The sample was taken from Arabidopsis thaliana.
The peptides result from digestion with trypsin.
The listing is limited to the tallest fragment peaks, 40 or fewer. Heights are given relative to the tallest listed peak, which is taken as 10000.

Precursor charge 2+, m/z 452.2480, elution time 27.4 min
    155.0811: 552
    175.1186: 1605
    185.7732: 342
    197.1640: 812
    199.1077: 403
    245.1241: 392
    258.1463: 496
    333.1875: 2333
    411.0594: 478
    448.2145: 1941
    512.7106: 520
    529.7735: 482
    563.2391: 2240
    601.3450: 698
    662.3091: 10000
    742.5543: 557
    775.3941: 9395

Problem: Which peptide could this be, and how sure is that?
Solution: KLVDDASR 99%

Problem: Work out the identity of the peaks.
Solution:
175.1186	y1
245.1241	y2-NH3
333.1875	y3
448.2145	y4
563.2391	y5
662.3091	y6
775.3941	y7

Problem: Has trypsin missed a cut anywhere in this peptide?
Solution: 1, after K1.

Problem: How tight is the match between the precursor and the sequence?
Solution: The mass error is -0.8 ppm, as the calculated m/z is 452.2483.

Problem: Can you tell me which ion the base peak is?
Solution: The peak at m/z 662.3091 is assigned to y6, which represents the last 6 residues (VDDASR), charge 1+.

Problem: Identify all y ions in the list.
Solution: y1, y3, y4, y5, y6 and y7.